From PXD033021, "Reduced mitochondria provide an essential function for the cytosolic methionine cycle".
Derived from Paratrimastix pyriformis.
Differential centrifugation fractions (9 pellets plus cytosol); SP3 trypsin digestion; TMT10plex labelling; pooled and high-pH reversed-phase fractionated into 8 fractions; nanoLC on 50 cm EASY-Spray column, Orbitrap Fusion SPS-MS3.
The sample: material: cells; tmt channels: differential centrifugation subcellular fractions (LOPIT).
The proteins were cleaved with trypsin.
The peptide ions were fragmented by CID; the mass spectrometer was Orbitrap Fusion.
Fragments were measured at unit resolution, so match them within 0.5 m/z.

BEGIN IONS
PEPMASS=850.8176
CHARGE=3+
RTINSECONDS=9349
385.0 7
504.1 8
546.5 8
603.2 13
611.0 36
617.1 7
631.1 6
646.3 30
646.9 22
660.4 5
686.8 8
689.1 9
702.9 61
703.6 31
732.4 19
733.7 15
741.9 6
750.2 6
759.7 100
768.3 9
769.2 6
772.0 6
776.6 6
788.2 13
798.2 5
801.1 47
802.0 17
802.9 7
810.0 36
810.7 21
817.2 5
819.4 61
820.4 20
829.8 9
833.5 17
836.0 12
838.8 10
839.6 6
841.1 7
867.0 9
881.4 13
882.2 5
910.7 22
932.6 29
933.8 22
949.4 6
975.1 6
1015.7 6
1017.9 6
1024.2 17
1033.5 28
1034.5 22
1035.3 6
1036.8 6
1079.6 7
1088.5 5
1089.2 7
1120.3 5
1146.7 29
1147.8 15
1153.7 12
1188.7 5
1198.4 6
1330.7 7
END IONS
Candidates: {"[TMT6plex]-RVPGEIPLEALLTLSEVEEAR": 0.99}
Molecular formula: C110[13C]4H193N28[15N]O36
Explained intensity: 63%
Protein: Protein kinase domain-containing protein (PAPYR_2732, A0ABQ8URD9)
Position in protein: 568-588
Residues whose order the peaks leave open: R1-E5, P7-L8, E18-A20
Identified fragments: 759.7 -> b12++ | 819.4 -> y7 | 702.9 -> b11++ | 801.1 -> b13-H2O++ | 611.0 -> b9++ | 810.0 -> b13++ | 646.3 -> b10++ | 932.6 -> y8 | 1146.7 -> y10 | 1033.5 -> y9 | 1034.5 -> y9 isotope | 933.8 -> y8 isotope | 820.4 -> y7 isotope | 732.4 -> y6 | 1024.2 -> b17++ | 1147.8 -> y10 isotope | 603.2 -> y5 | 881.4 -> b6 | 768.3 -> b5 | 867.0 -> b14++ | 504.1 -> y4 | 546.5 -> b8++ | 1330.7 -> y12 | 1188.7 -> b20++